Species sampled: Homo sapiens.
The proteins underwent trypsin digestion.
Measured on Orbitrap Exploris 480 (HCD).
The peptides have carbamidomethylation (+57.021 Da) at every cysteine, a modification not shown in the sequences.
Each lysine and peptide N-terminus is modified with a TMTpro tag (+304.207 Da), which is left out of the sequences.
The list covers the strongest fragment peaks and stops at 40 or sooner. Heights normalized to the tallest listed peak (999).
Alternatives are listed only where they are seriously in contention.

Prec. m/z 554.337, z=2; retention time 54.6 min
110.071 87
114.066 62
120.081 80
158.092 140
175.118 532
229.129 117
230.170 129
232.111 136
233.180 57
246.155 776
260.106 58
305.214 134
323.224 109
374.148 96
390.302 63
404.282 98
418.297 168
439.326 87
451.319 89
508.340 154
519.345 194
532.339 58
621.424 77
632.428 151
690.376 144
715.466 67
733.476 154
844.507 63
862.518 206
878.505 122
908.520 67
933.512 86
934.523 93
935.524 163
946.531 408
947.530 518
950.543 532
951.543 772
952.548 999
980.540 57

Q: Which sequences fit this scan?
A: LTLTEAR
Match probability: 95%
Alternatives: none

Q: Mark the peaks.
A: y1-NH3 (158.092), y1 (175.118), y2-NH3 (229.129), y2 (246.155), cleaved tag (305.214), a1 (390.302), b1 (418.297), b2 (519.345), b3 (632.428), y6 (690.376), b4-H2O (715.466), b4 (733.476), b5-H2O (844.507), b5 (862.518)

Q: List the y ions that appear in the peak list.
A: y1, y2 and y6.